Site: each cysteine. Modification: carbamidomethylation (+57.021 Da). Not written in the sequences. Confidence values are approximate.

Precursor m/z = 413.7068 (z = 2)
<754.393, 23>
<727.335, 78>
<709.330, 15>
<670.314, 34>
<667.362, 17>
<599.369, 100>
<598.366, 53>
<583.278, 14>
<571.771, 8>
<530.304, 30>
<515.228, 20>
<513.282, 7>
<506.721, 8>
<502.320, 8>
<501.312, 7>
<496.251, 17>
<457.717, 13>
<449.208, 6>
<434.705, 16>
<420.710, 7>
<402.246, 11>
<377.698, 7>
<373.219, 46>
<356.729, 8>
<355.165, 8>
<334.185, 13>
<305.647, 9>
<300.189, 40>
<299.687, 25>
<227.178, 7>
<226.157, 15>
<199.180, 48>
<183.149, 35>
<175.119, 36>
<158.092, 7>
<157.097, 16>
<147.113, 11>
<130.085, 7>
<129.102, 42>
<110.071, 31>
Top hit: VGSSSSFR (confidence 99%)
Modifications: none; Molecular formula: C34H55N11O13; Calculated monoisotopic mass: 825.3981 Da; Explained intensity: 29%; Bond coverage: 5 of 7; Order not shown by the fragments: S5-F7
Peak annotations: 175.119: y1 | 496.251: y4 | 583.278: y5 | 670.314: y6 | 727.335: y7 | 157.097: b2 | 158.092: y1-NH3 | 709.330: y7-H2O | 355.165: y7-H2O(2+) | 129.102: a2

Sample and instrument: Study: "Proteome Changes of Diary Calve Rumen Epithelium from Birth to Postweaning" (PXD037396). This one is from Bos taurus. Sample details: strain: Holstein; material: rumen epithelium. Protein digestion was performed with trypsin. How were the spectra acquired? On Q Exactive HF, using HCD.